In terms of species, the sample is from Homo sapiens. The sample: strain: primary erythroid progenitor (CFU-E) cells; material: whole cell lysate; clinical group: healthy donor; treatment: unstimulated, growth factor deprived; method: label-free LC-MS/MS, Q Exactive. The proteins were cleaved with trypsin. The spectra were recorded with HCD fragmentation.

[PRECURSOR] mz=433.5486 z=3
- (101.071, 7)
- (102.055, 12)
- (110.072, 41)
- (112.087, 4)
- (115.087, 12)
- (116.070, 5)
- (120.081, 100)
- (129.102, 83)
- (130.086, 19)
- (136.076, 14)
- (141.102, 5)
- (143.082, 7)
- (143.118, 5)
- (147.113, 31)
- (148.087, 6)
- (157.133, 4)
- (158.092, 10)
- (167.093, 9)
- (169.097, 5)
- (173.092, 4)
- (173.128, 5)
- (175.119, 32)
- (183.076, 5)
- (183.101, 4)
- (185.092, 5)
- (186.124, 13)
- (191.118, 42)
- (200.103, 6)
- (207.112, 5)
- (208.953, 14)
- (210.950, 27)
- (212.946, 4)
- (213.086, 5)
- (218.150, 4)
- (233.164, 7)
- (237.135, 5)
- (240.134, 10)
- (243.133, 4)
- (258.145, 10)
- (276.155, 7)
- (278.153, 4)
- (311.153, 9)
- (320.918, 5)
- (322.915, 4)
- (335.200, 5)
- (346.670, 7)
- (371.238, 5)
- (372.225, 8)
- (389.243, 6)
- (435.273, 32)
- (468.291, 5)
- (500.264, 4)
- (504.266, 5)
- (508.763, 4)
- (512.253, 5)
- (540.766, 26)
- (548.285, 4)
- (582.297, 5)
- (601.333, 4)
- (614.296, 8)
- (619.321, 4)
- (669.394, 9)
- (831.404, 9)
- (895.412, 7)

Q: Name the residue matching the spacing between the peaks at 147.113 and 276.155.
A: Subtraction gives 129.042, which matches the residue mass of glutamate (E) (129.043).

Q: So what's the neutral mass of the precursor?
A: 1297.624 Da, obtained as 3 × (m/z − 1.00728).

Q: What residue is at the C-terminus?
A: Lysine (K)

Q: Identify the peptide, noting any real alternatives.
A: AFGKEM(ox)TEIEK, probability 99%

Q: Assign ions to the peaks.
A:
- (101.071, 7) [none]
- (102.055, 12) [immonium E]
- (110.072, 41) [none]
- (112.087, 4) [none]
- (115.087, 12) [none]
- (116.070, 5) [none]
- (120.081, 100) [immonium F]
- (129.102, 83) [y1-H2O]
- (130.086, 19) [y1-NH3]
- (136.076, 14) [none]
- (141.102, 5) [none]
- (143.082, 7) [none]
- (143.118, 5) [none]
- (147.113, 31) [y1]
- (148.087, 6) [none]
- (157.133, 4) [none]
- (158.092, 10) [none]
- (167.093, 9) [none]
- (169.097, 5) [none]
- (173.092, 4) [none]
- (173.128, 5) [none]
- (175.119, 32) [none]
- (183.076, 5) [none]
- (183.101, 4) [none]
- (185.092, 5) [none]
- (186.124, 13) [none]
- (191.118, 42) [a2]
- (200.103, 6) [none]
- (207.112, 5) [none]
- (208.953, 14) [none]
- (210.950, 27) [none]
- (212.946, 4) [none]
- (213.086, 5) [none]
- (218.150, 4) [none]
- (233.164, 7) [none]
- (237.135, 5) [none]
- (240.134, 10) [none]
- (243.133, 4) [none]
- (258.145, 10) [y2-H2O]
- (276.155, 7) [y2]
- (278.153, 4) [none]
- (311.153, 9) [none]
- (320.918, 5) [none]
- (322.915, 4) [none]
- (335.200, 5) [none]
- (346.670, 7) [none]
- (371.238, 5) [none]
- (372.225, 8) [none]
- (389.243, 6) [y3]
- (435.273, 32) [none]
- (468.291, 5) [none]
- (500.264, 4) [y4-H2O]
- (504.266, 5) [none]
- (508.763, 4) [y9-CH4SO++]
- (512.253, 5) [b9++]
- (540.766, 26) [y9++]
- (548.285, 4) [none]
- (582.297, 5) [y10-CH4SO++]
- (601.333, 4) [none]
- (614.296, 8) [y10++]
- (619.321, 4) [y5]
- (669.394, 9) [none]
- (831.404, 9) [y7-CH4SO]
- (895.412, 7) [y7]

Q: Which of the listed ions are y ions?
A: y1, y2, y3, y5, y7, y9 and y10.

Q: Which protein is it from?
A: ATP-binding cassette sub-family B member 10, mitochondrial (ABCB10, Q9NRK6), residues 366 to 376.

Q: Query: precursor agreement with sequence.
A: The error is +1.2 ppm relative to the theoretical m/z of 433.5481.